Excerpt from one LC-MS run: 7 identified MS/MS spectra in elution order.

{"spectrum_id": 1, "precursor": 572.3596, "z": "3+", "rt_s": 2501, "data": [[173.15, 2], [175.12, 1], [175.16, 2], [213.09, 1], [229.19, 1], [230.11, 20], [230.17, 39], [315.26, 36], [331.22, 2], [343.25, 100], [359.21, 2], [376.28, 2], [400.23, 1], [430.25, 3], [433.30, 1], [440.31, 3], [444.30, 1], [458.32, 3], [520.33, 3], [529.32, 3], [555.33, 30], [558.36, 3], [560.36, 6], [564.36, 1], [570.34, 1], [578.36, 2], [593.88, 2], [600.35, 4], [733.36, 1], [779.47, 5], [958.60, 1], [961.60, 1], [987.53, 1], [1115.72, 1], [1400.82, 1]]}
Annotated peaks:
mz,ion
376.28,y1
560.36,y3
1115.72,y6
558.36,y6²⁺
593.88,y7²⁺
359.21,b1
430.25,b2
529.32,b3
600.35,b4
578.36,b7²⁺
331.22,a1
230.17,cleaved tag
Rank 1: (tmt)-EAVAPTK(tmt)PSK(tmt) - fairly confident, 90%
Calculated monoisotopic mass: 1714.0598 Da; Taxon: Mus musculus; Precursor neutral mass: 1714.057 Da; Order not shown by the fragments: P5-K7, P8-S9

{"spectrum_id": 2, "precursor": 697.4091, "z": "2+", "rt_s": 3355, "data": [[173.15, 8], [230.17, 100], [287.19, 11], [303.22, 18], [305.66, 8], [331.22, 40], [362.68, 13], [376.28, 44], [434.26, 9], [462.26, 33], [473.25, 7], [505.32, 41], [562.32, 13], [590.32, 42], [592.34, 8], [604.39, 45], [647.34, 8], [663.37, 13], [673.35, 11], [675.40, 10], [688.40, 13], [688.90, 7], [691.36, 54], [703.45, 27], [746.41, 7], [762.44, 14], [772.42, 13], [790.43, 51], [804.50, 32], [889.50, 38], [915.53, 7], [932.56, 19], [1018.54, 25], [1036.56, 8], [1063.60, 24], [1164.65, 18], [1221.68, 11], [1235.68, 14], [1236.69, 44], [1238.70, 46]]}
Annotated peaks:
mz,ion
376.28,y1
505.32,y2
604.39,y3
703.45,y4
804.50,y5
932.56,y6
1063.60,y7
331.22,b1
462.26,b2
590.32,b3
691.36,b4
790.43,b5
889.50,b6
1018.54,b7
915.53,y6-NH3
673.35,b4-H2O
772.42,b5-H2O
303.22,a1
434.26,a2
562.32,a3
663.37,a4
762.44,a5
688.40,prec-H2O²⁺
688.90,prec-NH3²⁺
230.17,cleaved tag
Rank 1: (tmt)-TMQTVVEK(tmt) - confident, 99%
Calculated monoisotopic mass: 1392.8052 Da; Precursor neutral mass: 1392.804 Da; Order not shown by the fragments: none

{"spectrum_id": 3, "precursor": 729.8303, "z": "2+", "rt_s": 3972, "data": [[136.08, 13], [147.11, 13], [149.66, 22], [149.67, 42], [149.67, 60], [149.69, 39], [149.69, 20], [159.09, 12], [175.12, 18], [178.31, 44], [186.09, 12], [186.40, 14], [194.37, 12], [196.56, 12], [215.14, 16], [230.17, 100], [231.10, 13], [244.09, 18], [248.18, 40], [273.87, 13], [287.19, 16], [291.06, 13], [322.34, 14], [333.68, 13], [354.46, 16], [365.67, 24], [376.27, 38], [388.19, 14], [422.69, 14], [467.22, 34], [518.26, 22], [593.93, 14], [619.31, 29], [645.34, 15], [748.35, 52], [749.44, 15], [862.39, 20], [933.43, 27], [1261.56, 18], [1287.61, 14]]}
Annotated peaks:
mz,ion
287.19,b1
518.26,b3
619.31,b4
748.35,b5
862.39,b6
933.43,b7
136.08,imm Y
230.17,cleaved tag
Rank 1: (tmt)-GC(cam)ATENAC(cam)ALY - confident, 99%
Calculated monoisotopic mass: 1457.6482 Da; Taxon: Mus musculus; Precursor neutral mass: 1457.646 Da; Order not shown by the fragments: C2-A3, C8-Y11

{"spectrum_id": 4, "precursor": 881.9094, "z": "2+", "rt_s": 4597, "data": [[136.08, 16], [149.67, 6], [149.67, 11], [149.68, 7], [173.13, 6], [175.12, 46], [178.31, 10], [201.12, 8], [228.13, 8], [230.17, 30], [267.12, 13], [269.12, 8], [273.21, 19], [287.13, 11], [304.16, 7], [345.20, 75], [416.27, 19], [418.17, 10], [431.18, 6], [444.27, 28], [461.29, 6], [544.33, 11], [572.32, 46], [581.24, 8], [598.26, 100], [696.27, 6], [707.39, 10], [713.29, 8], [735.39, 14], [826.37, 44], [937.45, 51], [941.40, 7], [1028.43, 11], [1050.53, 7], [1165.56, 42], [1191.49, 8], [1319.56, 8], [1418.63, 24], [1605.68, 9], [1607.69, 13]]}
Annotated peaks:
mz,ion
175.12,y1
304.16,y2
598.26,y4
713.29,y5
826.37,y6
941.40,y7
1028.43,y8
1191.49,y9
1319.56,y10
1418.63,y11
345.20,b1
444.27,b2
572.32,b3
735.39,b4
937.45,b6
1050.53,b7
1165.56,b8
287.13,y2-NH3
418.17,y3-NH3
581.24,y4-NH3
696.27,y5-NH3
416.27,a2
544.33,a3
707.39,a4
228.13,internal VQ
431.18,internal SDID
136.08,imm Y
230.17,cleaved tag
Rank 1: (tmt)-DVQYSDIDYMER - confident, 99%
Calculated monoisotopic mass: 1761.8083 Da; Taxon: Mus musculus; Precursor neutral mass: 1761.804 Da; Order not shown by the fragments: Y9-M10

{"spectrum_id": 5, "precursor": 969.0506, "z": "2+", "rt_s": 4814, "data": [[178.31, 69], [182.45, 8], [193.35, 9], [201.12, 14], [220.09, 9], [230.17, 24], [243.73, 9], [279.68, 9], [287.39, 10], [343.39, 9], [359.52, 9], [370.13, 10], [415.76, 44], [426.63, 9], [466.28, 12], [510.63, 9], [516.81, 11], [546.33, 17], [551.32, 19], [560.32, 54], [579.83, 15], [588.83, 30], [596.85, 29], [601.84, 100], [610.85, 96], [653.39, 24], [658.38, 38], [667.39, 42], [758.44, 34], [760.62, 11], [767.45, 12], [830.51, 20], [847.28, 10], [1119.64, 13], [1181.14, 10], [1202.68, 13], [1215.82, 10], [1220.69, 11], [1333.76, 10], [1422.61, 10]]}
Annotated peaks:
mz,ion
220.09,y2
830.51,b3
1119.64,b6
1220.69,b7
610.85,b7²⁺
1333.76,b8
667.39,b8²⁺
767.45,b10²⁺
1202.68,b7-H2O
601.84,b7-H2O²⁺
658.38,b8-H2O²⁺
758.44,b10-H2O²⁺
201.12,internal IS
230.17,cleaved tag
Rank 1: (tmt)-K(tmt)QDTTSTIISIASN - fairly confident, 90%
Calculated monoisotopic mass: 1936.0883 Da; Taxon: Mus musculus; Precursor neutral mass: 1936.087 Da; Order not shown by the fragments: K1-D3, T4-S6, I9-S10, I11-A12, S13-N14

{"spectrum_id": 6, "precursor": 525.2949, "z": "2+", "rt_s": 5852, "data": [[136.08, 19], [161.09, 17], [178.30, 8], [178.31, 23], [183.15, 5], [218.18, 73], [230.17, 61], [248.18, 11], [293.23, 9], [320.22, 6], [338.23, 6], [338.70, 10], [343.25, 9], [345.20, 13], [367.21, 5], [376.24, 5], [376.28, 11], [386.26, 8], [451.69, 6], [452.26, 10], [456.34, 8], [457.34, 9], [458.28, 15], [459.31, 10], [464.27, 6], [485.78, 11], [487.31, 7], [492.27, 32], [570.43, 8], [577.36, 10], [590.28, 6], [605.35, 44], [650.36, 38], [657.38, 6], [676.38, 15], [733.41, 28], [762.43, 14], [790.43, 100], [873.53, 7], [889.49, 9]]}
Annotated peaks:
mz,ion
161.09,y2
345.20,b1
492.27,b2
605.35,b3
676.38,b4
733.41,b5
790.43,b6
889.49,b7
464.27,a2
577.36,a3
762.43,a6
230.17,cleaved tag
Rank 1: (tmt)-DFLAGGVAA - confident, 99%
Calculated monoisotopic mass: 1048.5756 Da; Taxon: Mus musculus; Precursor neutral mass: 1048.575 Da; Order not shown by the fragments: none

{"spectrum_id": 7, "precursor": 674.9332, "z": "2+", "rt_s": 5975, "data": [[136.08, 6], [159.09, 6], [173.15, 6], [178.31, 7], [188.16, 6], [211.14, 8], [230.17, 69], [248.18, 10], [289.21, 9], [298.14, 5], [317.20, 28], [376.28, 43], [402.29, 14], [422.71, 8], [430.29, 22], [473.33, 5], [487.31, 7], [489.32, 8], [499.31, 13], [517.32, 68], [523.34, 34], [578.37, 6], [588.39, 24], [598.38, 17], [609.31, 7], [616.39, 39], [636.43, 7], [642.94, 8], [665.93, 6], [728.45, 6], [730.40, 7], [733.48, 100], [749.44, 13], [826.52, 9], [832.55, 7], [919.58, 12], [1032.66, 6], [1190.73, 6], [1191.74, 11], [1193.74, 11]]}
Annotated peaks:
mz,ion
376.28,y1
523.34,y2
636.43,y3
733.48,y4
832.55,y5
919.58,y6
1032.66,y7
317.20,b1
430.29,b2
517.32,b3
616.39,b4
826.52,b6
499.31,b3-H2O
598.38,b4-H2O
289.21,a1
402.29,a2
489.32,a3
588.39,a4
665.93,prec-H2O²⁺
211.14,internal PI
230.17,cleaved tag
Rank 1: (tmt)-SISVPIFK(tmt) - confident, 99%
Calculated monoisotopic mass: 1347.8532 Da; Taxon: Mus musculus; Precursor neutral mass: 1347.852 Da; Order not shown by the fragments: none

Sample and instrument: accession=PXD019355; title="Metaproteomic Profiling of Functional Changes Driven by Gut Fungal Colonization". The origin of the sample is Mus musculus. Jejunal tissue lysed by bead-beating, trypsin digested, TMT 6-plex labelled, C18 nanoLC 120 min gradient, Orbitrap Fusion Lumos with MS2 and MS3 (SPS) acquisition. Recorded for this sample: material: jejunal tissue. The proteins underwent trypsin digestion. Measured on Orbitrap Fusion Lumos (HCD).